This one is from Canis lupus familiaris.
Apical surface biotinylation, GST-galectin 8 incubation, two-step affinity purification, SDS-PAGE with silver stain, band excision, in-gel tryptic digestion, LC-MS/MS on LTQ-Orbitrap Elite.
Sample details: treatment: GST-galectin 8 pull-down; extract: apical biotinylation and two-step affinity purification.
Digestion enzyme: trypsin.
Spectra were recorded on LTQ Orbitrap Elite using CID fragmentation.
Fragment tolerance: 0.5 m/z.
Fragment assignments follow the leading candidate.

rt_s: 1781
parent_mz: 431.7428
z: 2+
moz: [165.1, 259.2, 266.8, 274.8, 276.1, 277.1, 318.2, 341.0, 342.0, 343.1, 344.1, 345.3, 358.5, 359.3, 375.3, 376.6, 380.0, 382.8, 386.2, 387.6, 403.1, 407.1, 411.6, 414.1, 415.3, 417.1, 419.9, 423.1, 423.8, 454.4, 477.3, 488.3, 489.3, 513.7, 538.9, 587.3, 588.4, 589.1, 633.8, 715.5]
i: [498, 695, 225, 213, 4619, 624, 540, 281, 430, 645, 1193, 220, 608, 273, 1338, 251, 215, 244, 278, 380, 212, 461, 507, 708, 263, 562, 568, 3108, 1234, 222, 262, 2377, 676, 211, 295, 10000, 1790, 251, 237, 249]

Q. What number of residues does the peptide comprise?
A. 8 amino acid residues.

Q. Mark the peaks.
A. 318.2: y3 +NGK | 488.3: y5 +AV | 587.3: y6 +V | 276.1: b2 +FQ | 375.3: b3 +V | 259.2: b2-NH3 | 423.1: prec-H2O 2+ | 489.3: y5 iso1 | 588.4: y6 iso1

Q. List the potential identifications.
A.
#1 FQVAVNGK (prob. 99%)

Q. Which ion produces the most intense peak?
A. You are looking at y6 at m/z 587.3, which corresponds to the last 6 residues (VAVNGK), charge 1+.

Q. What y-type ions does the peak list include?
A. y3, y5 and y6.

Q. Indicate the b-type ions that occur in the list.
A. b2 and b3.

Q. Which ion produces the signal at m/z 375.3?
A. Assignment for m/z 375.3: b3, i.e. the first 3 residues (FQV), charge 1+.